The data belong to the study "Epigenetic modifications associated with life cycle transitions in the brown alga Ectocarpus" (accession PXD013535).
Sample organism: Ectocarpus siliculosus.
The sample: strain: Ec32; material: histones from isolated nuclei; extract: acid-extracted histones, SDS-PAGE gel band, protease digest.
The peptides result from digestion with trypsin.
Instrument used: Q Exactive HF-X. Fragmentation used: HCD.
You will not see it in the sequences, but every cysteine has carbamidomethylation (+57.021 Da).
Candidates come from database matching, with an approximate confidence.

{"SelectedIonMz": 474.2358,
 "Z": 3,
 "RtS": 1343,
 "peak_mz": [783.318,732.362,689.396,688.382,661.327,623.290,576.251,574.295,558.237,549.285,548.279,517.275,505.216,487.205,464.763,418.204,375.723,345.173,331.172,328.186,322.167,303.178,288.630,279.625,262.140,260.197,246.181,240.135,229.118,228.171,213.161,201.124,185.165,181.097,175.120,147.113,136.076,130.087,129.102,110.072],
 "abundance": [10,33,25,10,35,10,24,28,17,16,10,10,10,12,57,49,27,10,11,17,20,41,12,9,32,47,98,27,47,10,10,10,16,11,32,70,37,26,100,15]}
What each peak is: 110.072 immonium H, 175.120 y1, 279.625 b5-H2O 2+, 288.630 b5 2+, 303.178 y3, 345.173 b6 2+, 418.204 y4, 487.205 b4-H2O, 505.216 b4, 517.275 y5, 558.237 b5-H2O, 574.295 y6, 576.251 b5, 661.327 y7, 732.362 y8
Possible sequences:
1. EHTHALASGVDAGR, 0.99
Modified residues: none | Theoretical neutral mass: 1419.6855 Da | Error: +0.1 ppm | Intensity explained: 31% | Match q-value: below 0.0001 | Observed mass: 1419.686 Da | Residues the ladder does not order: E1-H4, A12-G13